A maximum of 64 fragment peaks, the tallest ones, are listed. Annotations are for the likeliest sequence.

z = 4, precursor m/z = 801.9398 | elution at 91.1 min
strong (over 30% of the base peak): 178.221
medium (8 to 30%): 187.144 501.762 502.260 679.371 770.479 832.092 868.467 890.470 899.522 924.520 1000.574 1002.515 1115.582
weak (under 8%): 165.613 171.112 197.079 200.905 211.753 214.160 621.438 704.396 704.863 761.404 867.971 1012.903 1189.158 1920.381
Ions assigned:
171.112  b2
679.371  y11++
770.479  y7
867.971  b16++
899.522  y8
924.520  b17++
1000.574  y9
1115.582  y10
First choice: VAIEHLDKISDSVLVDIK(+114.04)DTEPLIQTAK
Assignment confidence: 0.85
Could also be: something unlisted 0.15
Mods: a diglycine remnant of ubiquitin on K18
Molecular formula: C141H238N36O48
Monoisotopic mass: 3203.7289 Da
Matched intensity: 24%
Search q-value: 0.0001
Protein: T-complex protein 1 subunit epsilon (CCT5, P48643)
Order taken from the database: V1-A2, I3-D16, P22-K28

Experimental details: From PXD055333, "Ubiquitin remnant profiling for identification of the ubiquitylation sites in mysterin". Sample source (organism): Homo sapiens. Digestion enzyme: trypsin. Instrument used: Orbitrap Fusion Lumos. Fragmentation used: HCD.